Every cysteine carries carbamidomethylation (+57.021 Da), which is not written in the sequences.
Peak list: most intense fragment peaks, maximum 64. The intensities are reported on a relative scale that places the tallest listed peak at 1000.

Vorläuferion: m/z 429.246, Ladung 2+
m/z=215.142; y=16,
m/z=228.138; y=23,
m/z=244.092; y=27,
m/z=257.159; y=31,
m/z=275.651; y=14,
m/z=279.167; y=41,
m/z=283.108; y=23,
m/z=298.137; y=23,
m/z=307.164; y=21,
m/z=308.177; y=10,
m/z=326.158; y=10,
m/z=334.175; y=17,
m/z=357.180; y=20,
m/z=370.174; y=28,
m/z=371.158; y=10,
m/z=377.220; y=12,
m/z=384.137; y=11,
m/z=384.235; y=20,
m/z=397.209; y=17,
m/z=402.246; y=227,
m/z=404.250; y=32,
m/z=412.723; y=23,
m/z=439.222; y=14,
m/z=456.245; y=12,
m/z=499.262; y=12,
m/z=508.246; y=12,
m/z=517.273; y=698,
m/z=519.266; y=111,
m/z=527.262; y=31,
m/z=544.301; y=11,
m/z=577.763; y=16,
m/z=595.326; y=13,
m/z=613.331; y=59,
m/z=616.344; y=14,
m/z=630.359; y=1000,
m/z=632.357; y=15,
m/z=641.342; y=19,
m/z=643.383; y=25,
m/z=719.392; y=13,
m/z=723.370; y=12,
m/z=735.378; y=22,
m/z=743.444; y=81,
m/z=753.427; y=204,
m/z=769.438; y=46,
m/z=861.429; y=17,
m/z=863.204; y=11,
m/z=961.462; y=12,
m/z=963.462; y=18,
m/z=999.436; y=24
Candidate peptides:
  NLIDQVR (firm)
Mods: none | Molecular formula: C36H64N12O12 | Monoisotopic mass: 856.4767 Da | Intensity explained: 70% | Bonds covered: 4 of 6 | Species: Flavobacterium johnsoniae
Identified fragments:
ion	m/z
y5	630.359
y4	517.273
y3	402.246
y6	743.444
y5-NH3	613.331
y2-NH3	257.159
DQ internal	244.092
b2	228.138
IDQ internal	357.180
y3-H2O	384.235
b4-NH3	439.222
b4	456.245
y4-H2O	499.262

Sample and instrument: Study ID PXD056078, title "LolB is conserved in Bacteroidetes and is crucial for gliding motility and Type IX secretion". The specimen is from Flavobacterium johnsoniae. Outer membrane fractions of Flavobacterium johnsoniae wild type and lolA1 or lolB1 deletion strains grown in rich CYE medium were compared by label-free proteomics. The aim was to see which outer membrane proteins and lipoproteins, especially gliding and Type IX secretion components, depend on LolA1 and LolB1. Enzyme: trypsin. The data come from timsTOF Pro.